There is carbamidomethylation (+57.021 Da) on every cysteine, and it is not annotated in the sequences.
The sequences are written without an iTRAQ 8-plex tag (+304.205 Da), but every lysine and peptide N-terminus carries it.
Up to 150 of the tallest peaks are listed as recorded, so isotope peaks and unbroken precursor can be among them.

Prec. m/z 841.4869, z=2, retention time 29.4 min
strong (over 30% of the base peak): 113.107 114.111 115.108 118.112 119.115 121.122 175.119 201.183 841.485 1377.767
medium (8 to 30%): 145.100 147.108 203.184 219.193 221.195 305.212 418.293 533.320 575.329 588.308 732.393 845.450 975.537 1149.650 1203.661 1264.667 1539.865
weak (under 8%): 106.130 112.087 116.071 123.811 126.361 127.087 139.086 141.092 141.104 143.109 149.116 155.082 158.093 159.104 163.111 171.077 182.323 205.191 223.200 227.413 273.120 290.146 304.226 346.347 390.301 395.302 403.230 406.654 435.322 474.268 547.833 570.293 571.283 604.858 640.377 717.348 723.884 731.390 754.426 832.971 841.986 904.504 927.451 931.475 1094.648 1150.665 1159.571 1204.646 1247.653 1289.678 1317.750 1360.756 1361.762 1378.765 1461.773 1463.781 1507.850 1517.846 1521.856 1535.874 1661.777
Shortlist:
1) LDKENALDR - 50%
2) LDKENAIDR - 50%
Observed mass: 1680.959 Da
Ion assignments (first sequence):
113.11	reporter
114.11	reporter
115.11	reporter
119.12	reporter
175.12	y1
118.11	reporter
121.12	reporter
841.49	prec²⁺
1149.65	y7
533.32	b2
418.29	b1
588.31	y5
1264.67	y8
575.33	y7²⁺
305.21	intact tag
112.09	imm R-NH3
474.27	y4
571.28	y5-NH3
717.35	y6
832.97	prec-NH3²⁺
1507.85	b8
841.99	prec²⁺ M+1
390.30	a1
604.86	b5²⁺
1247.65	y8-NH3
158.09	y1-NH3
403.23	y3
290.15	y2
640.38	b6²⁺
1094.65	b4
754.43	b8²⁺
273.12	y2-NH3
570.29	y5-H2O
547.83	b4²⁺

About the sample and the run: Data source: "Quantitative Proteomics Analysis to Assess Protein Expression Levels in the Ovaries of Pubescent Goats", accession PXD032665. Origin (species): Capra hircus. Sample details: strain: Anhui white goat; material: ovary; itraq mix: prepubertal and pubertal ovaries. The digesting enzyme was trypsin. Run on Q Exactive HF.